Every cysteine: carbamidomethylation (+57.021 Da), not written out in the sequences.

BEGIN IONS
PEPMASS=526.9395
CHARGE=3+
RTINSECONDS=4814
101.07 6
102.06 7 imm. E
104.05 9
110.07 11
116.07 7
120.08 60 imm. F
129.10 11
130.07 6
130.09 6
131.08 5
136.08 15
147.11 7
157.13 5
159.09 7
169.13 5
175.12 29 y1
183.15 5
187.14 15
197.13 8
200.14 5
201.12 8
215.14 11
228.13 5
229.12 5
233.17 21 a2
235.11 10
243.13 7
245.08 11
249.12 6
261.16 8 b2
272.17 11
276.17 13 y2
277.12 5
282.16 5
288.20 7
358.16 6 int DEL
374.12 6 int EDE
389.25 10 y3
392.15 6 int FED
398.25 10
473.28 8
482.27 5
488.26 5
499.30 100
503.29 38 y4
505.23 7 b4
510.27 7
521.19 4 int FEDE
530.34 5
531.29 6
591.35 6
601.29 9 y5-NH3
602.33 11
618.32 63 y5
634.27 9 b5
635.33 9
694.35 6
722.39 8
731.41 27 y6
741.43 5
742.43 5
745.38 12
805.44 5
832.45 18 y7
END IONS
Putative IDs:
1. LFEDELTLDNLTR (very strong)
Calculated monoisotopic mass: 1577.7937 Da
Matched intensity: 44%
Source protein: Mitochondrial proton/calcium exchanger protein (LETM1, O95202)
Location: 311-323
Protein's organism: Homo sapiens
Order not fixed by the main ion series: L1-F2, E3-D4

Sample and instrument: Sample origin: Homo sapiens. Sample conditions: material: kidney tissue; method: LC-MS/MS, Q Exactive HF. Digestion enzyme: trypsin. The experiment used HCD for fragmentation.